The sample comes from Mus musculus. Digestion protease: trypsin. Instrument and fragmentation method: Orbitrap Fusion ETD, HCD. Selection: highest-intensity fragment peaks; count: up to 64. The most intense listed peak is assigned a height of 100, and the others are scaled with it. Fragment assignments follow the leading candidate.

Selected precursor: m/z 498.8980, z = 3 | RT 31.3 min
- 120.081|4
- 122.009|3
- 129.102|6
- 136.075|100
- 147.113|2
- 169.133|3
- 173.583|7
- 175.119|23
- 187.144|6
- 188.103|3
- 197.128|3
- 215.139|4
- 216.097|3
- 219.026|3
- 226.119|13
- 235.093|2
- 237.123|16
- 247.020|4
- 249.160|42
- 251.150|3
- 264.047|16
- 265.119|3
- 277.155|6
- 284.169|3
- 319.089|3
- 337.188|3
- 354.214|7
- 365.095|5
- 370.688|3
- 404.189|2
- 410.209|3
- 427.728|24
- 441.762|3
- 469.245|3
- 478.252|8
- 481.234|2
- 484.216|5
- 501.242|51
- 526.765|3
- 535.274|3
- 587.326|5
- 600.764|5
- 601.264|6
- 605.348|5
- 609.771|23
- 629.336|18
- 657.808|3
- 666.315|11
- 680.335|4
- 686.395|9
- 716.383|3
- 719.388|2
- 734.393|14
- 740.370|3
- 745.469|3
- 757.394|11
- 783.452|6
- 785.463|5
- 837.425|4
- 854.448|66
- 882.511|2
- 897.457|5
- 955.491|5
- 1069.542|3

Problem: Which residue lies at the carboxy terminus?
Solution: R, arginine.

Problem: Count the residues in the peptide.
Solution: A total of 12 residues.

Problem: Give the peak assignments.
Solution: 136.08: imm. Y; 175.12: y1; 188.10: int NT-CO; 216.10: int NT; 226.12: int PQ; 249.16: a2; 264.05: int C(+45.99)N; 277.16: b2; 354.21: int PQK; 365.10: int C(+45.99)NT; 370.69: y6-NH3++; 404.19: y3; 427.73: y7++; 469.25: y8-H2O++; 478.25: y8++; 484.22: y4-NH3; 501.24: y4; 526.77: y9-NH3++; 535.27: y9++; 600.76: y10-H2O++; 601.26: y10-NH3++; 609.77: y10++; 629.34: y5; 666.32: y11++; 680.34: int PQKPND; 740.37: y6-NH3; 757.39: y6; 837.43: y7-NH3; 854.45: y7; 955.49: y8; 1069.54: y9

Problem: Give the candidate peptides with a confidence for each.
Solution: YLC(+45.99)NTPQKPNDR (confidence 99%)

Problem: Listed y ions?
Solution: y1, y3, y4, y5, y6, y7, y8, y9, y10 and y11.

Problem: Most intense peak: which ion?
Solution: The ion imm. Y gives the peak at m/z 136.075; it corresponds to the immonium ion of tyrosine.

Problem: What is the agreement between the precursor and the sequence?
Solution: By calculation the m/z is 498.8991, which means an error of -2.2 ppm.